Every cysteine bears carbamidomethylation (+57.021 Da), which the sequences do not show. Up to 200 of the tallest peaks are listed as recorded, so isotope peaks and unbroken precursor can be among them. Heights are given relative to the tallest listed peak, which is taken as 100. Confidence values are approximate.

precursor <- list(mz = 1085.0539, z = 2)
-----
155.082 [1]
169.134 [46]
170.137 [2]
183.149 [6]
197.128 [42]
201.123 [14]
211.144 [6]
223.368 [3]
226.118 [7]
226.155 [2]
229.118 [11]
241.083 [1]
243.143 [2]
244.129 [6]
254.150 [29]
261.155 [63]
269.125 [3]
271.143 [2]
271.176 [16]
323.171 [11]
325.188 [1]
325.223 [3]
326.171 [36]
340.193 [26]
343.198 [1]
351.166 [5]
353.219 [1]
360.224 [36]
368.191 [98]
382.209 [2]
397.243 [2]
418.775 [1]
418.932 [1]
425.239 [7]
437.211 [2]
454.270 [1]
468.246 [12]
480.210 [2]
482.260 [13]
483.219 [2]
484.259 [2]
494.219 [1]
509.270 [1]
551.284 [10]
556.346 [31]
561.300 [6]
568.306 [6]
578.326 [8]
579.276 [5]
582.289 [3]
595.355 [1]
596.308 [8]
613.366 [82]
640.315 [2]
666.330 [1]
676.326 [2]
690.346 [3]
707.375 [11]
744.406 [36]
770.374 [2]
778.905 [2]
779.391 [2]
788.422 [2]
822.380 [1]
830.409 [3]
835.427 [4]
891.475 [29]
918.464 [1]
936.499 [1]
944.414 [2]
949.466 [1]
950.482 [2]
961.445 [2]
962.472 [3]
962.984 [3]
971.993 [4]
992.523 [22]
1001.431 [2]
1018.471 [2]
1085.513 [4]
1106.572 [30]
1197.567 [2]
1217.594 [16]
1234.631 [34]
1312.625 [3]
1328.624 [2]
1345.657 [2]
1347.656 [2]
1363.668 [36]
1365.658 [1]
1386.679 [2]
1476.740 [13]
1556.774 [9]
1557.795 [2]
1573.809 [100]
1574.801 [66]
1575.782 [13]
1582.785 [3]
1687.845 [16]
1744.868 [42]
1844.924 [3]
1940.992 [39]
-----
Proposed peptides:
* DLPVGNPLEQNTFMGPVVNK, probability 0.99
PTMs: none
Molecular formula: C96H153N25O30S
Mass error: -0.2 ppm
Cleavages seen: 16 of 19
Protein: L-glutamate gamma-semialdehyde dehydrogenase (rocA, A0A060HLX1)
Residues: 345-364
Neutral mass: 2168.093 Da
Order taken from the database: D1-L2, P16-V17, N19-K20
What each peak is: y14 (1573.809) | internal-PVGN (368.191) | y6 (613.366) | y14+i (1574.801) | y2 (261.155) | internal-PV-CO (169.134) | internal-PV (197.128) | y16 (1744.868) | y18 (1940.992) | y7 (744.406) | y12 (1363.668) | y3 (360.224) | b3 (326.171) | y11 (1234.631) | y5 (556.346) | y10 (1106.572) | y8 (891.475) | internal-PVG (254.150) | y9 (992.523) | y15 (1687.845) | y11-NH3 (1217.594) | a2 (201.123) | y13 (1476.740) | b5 (482.260) | internal-PLEQ (468.246) | b2 (229.118) | y14-NH3 (1556.774) | internal-PVGNPL (578.326) | b6 (596.308) | b4 (425.239) | y2-NH3 (244.129) | a6 (568.306) | internal-LP-CO (183.149) | internal-LP (211.144) | b6-NH3 (579.276) | y15-H2O^2 (835.427) | internal-GNP (269.125) | internal-PLEQN (582.289) | y2-H2O (243.143) | a4 (397.243) | b8-H2O (788.422) | internal-GNPL (382.209) | internal-PV-CO+i (170.137) | y12-H2O (1345.657) | b7-NH3 (676.326) | b9-NH3 (918.464) | internal-GP (155.082) | internal-NPL (325.188) | internal-GPVV (353.219) | y3-NH3 (343.198)

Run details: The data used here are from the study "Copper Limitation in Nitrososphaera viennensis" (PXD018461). The sample derives from Nitrososphaera viennensis EN76. Sample conditions: strain: EN76; material: cells; treatment: copper limitation (TETA chelator); time: 13 days; extract: TRIzol protein extract. Proteolysis was carried out with trypsin. Recorded on Q Exactive Plus. Fragment peaks have been charge-reduced to 1+ wherever their charge could be determined.